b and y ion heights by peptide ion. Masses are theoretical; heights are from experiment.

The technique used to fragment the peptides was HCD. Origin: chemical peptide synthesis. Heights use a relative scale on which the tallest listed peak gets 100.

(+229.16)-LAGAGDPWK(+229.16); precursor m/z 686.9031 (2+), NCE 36
343.2543;23 = b1+,
376.2757;25 = y1+,
414.2914;13 = b2+,
471.3128;8 = b3+,
542.3500;7 = b4+,
562.3550;6 = y2+,
599.3714;5 = b5+,
659.4078;100 = y3+,
714.3984;80 = b6+,
774.4348;2 = y4+,
811.4511;1 = b7+,
831.4562;4 = y5+,
902.4933;2 = y6+,
959.5148;7 = y7+,
997.5305;2 = b8+,
1030.5519;11 = y8+

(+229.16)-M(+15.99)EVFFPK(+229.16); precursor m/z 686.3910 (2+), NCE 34
376.2757;14 = y1+,
377.2056;9 = b1+,
473.3285;100 = y2+,
506.2482;13 = b2+,
605.3166;10 = b3+,
620.3969;28 = y3+,
752.3850;15 = b4+,
767.4653;27 = y4+,
866.5338;16 = y5+,
899.4534;14 = b5+,
995.5764;13 = y6+

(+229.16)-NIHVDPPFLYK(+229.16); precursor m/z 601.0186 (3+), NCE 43
297.6817;43 = b3++,
344.2131;64 = b1+,
347.2159;4 = b4++,
376.2757;47 = y1+,
404.7294;62 = b5++,
448.7758;4 = y5++,
453.2558;6 = b6++,
457.2972;100 = b2+,
497.3022;11 = y6++,
539.3391;61 = y2+,
594.3561;41 = b3+,
652.4232;37 = y3+,
693.4245;6 = b4+,
799.4915;21 = y4+,
808.4515;22 = b5+,
896.5443;21 = y5+,
993.5970;7 = y6+

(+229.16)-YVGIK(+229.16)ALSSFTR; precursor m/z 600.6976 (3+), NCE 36
175.1190;100 = y1+,
510.3363;33 = b5++,
545.8549;33 = b6++,
602.3969;33 = b7++,
645.9129;33 = b8++,
689.4290;50 = b9++,
762.9631;17 = b10++,
813.4870;33 = b11++

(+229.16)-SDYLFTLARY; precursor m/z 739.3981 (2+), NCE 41
182.0812;8 = y1+,
317.2022;13 = b1+,
338.1823;9 = y2+,
409.2194;6 = y3+,
432.2292;79 = b2+,
522.3035;4 = y4+,
595.2925;76 = b3+,
623.3511;6 = y5+,
708.3766;100 = b4+,
770.4196;9 = y6+,
855.4450;52 = b5+,
883.5036;46 = y7+,
956.4927;34 = b6+,
1046.5669;48 = y8+,
1069.5768;5 = b7+,
1140.6139;11 = b8+,
1161.5939;10 = y9+

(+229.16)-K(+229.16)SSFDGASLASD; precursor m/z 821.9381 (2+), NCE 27
221.0768;8 = y2+,
292.1139;4 = y3+,
405.1980;2 = y4+,
492.2300;2 = y5+,
540.8081;5 = b6++,
576.3267;19 = b7++,
587.4281;3 = b1+,
619.8427;63 = b8++,
674.4601;1 = b2+,
676.3847;71 = b9++,
711.9033;100 = b10++,
755.4193;31 = b11++,
908.5605;1 = b4+,
1023.5875;5 = b5+,
1151.6461;4 = b7+,
1238.6781;3 = b8+,
1351.7622;1 = b9+

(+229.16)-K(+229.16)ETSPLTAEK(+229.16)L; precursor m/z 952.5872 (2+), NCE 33
489.3598;67 = y2+,
557.8472;5 = b6++,
587.4281;52 = b1+,
608.3711;3 = b7++,
618.4024;26 = y3+,
643.8896;4 = b8++,
689.4395;22 = y4+,
708.4109;5 = b9++,
716.4707;43 = b2+,
790.4872;19 = y5+,
817.5184;21 = b3+,
887.0399;100 = b10++,
903.5712;4 = y6+,
904.5504;44 = b4+,
1000.6240;42 = y7+,
1087.6560;21 = y8+,
1114.6873;14 = b6+,
1188.7037;23 = y9+,
1215.7349;12 = b7+,
1286.7720;8 = b8+,
1317.7463;23 = y10+,
1415.8146;19 = b9+

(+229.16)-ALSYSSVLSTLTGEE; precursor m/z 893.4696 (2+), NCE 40
148.0604;18 = y1+,
277.1030;4 = y2+,
301.2073;21 = b1+,
334.1245;4 = y3+,
414.2914;24 = b2+,
435.1722;7 = y4+,
501.3234;43 = b3+,
664.3867;28 = b4+,
751.4188;35 = b5+,
838.4508;100 = b6+,
937.5192;69 = b7+,
1050.6033;25 = b8+,
1137.6353;6 = b9+,
1238.6830;2 = b10+

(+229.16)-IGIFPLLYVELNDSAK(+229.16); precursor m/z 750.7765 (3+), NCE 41
343.2543;9 = b1+,
376.2757;67 = y1+,
400.2757;11 = b2+,
447.3128;23 = y2+,
513.3598;34 = b3+,
534.3448;37 = y3+,
649.3718;15 = y4+,
660.4282;100 = b4+,
757.4810;5 = b5+,
763.4147;26 = y5+,
870.5651;76 = b6+,
876.4988;8 = y6+,
983.6491;43 = b7+,
1005.5414;9 = y7+,
1146.7124;13 = b8+

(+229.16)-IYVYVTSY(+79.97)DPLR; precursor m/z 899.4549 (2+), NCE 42
175.1190;38 = y1+,
288.2030;3 = y2+,
343.2543;36 = b1+,
385.2558;100 = y3+,
500.2827;1 = y4+,
506.3176;32 = b2+,
605.3860;22 = b3+,
768.4493;17 = b4+,
830.3444;1 = y6+,
867.5178;6 = b5+,
931.3921;2 = y7+,
968.5654;1 = b6+,
1030.4604;2 = y8+,
1193.5238;2 = y9+,
1292.5923;1 = y10+,
1455.6555;2 = y11+

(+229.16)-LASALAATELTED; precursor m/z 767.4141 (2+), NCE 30
134.0448;5 = y1+,
263.0874;16 = y2+,
364.1351;24 = y3+,
477.2191;10 = y4+,
501.3234;7 = b3+,
572.3605;28 = b4+,
685.4446;67 = b5+,
756.4817;100 = b6+,
827.5188;84 = b7+,
928.5665;43 = b8+,
1057.6091;59 = b9+,
1170.6931;28 = b10+,
1271.7408;7 = b11+